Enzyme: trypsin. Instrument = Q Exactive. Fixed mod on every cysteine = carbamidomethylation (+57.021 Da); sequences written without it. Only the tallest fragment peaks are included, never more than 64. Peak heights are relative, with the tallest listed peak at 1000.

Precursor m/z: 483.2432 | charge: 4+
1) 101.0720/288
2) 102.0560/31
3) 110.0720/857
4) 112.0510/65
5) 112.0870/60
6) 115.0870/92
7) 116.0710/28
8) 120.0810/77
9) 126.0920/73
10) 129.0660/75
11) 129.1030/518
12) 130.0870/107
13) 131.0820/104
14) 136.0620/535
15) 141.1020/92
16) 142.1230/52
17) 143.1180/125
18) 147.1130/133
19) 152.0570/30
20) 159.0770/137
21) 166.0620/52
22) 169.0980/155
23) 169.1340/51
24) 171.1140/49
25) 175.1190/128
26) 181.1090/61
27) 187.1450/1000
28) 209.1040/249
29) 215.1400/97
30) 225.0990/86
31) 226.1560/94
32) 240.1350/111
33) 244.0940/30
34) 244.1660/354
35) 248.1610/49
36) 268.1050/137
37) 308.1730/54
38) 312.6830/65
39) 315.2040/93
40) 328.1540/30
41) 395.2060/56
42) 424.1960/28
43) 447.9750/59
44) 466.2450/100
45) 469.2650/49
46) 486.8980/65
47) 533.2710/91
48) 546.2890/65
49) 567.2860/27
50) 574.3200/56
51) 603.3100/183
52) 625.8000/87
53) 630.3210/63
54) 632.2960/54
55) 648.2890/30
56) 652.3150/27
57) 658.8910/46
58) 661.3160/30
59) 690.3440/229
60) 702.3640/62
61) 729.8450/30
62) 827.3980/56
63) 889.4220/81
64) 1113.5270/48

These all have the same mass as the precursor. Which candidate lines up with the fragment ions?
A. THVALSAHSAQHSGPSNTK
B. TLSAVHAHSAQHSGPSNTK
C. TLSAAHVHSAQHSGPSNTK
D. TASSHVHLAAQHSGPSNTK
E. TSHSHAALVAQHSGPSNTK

B (TLSAVHAHSAQHSGPSNTK).

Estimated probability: 0.99
Fragment assignments:
immonium Q	101.0720
immonium H	110.0720
y2-NH3++	116.0710
y1-H2O	129.1030
y1-NH3	130.0870
y1	147.1130
a2	187.1450
b2	215.1400
y2	248.1610
int(AVH)	308.1730
int(SAVH)	395.2060
int(HSAQ)	424.1960
y14+++	486.8980
y5	546.2890
y6	603.3100
y12++	625.8000
y13-H2O++	652.3150
y13++	661.3160
y7	690.3440
y14++	729.8450
y8	827.3980
y11	1113.5270